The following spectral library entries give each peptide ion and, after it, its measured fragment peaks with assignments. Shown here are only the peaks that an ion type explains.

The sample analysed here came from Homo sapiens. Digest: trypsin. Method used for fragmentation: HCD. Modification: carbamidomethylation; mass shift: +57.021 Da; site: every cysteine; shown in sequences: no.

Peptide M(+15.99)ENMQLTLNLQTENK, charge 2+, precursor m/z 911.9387
129.104   91 (y1-18)
261.157   322 (y2)
277.087   545 (b2)
390.201   136 (y3)
391.129   570 (b3)
491.250   190 (y4)
522.171   323 (b4)
619.314   133 (y5)
732.390   128 (y6)
763.316   101 (b6)
846.438   516 (y7)
959.525   157 (y8)
1060.571   999 (y9)
1173.651   453 (y10)
1301.731   193 (y11)
Posterior probability: 99%